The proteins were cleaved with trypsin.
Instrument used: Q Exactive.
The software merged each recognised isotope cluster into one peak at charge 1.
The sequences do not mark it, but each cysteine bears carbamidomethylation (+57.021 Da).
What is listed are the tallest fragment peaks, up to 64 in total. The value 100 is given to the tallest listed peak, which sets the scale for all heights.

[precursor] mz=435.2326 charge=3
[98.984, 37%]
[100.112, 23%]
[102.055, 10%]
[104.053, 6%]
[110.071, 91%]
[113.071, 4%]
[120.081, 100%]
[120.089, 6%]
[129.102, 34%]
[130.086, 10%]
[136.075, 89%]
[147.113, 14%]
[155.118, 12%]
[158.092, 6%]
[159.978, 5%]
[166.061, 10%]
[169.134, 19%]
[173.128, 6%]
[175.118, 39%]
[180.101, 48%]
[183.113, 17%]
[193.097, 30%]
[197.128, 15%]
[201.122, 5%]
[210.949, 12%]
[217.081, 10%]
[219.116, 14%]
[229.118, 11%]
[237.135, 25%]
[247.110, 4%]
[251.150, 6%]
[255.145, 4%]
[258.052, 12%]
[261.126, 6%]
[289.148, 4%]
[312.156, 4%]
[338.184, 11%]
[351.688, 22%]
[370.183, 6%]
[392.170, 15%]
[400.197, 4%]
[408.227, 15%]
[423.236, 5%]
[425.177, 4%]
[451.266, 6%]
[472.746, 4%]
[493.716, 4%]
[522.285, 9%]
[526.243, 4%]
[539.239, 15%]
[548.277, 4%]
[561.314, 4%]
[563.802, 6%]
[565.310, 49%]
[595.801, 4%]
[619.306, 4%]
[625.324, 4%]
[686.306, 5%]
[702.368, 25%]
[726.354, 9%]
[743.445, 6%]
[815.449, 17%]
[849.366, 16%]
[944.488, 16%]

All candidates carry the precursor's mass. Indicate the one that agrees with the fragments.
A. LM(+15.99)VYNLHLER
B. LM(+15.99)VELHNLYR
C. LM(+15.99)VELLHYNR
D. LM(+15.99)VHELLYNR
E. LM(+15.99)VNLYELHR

B: LM(+15.99)VELHNLYR. Matched fragment ions of the b and y series: 6 for A, 13 for B, 10 for C, 7 for D and 6 for E.

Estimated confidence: 99%
Explained peaks:
m/z 102.055: E immonium
m/z 104.053: M immonium
m/z 110.071: H immonium
m/z 136.075: Y immonium
m/z 158.092: y_1-NH3
m/z 175.118: y_1
m/z 197.128: b_2-CH4SO
m/z 201.122: internal VE-CO
m/z 219.116: internal M(+15.99)V-CO
m/z 229.118: internal VE
m/z 247.110: internal M(+15.99)V
m/z 251.150: internal LH
m/z 261.126: b_2
m/z 338.184: y_2
m/z 351.688: y_5 2+
m/z 408.227: y_6 2+
m/z 451.266: y_3
m/z 472.746: y_7 2+
m/z 522.285: y_8 2+
m/z 548.277: y_4-NH3
m/z 563.802: y_9-CH4SO 2+
m/z 565.310: y_4
m/z 595.801: y_9 2+
m/z 702.368: y_5
m/z 815.449: y_6
m/z 944.488: y_7